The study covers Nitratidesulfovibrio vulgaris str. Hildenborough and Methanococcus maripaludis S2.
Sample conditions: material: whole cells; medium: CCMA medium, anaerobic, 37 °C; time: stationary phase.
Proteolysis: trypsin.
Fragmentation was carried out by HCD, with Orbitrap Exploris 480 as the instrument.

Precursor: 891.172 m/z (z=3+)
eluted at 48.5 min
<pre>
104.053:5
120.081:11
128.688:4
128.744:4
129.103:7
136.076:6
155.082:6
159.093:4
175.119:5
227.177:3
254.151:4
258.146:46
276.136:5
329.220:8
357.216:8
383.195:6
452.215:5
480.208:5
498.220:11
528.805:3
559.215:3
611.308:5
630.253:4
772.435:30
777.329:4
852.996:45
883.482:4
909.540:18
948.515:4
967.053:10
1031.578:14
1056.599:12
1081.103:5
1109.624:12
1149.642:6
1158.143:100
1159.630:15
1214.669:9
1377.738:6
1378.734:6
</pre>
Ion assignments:
175.119  y1 +R
852.996  y15++
909.540  y16++ +I
967.053  y17++ +D
1031.578  y18++ +E
1081.103  y19++ +V
1109.624  y20++ +G
1158.143  y21++ +P
258.146  b3 +SGL
357.216  b4 +V
1378.734  y12-NH3
1149.642  y21-NH3++
329.220  a4
155.082  int. PG
254.151  int. VPG
383.195  int. PGVE
498.220  int. PGVED
611.308  int. PGVEDI
Hits:
1) SGLVPGVEDIPVLALTAHVLTEERR	high
Elemental formula: C118H199N33O37; Bond coverage: 9 of 24; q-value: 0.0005; From protein: Sensory/regulatory protein RpfC (DVU_3045, Q726R1); Location: 885-909; Precursor neutral mass: 2670.494 Da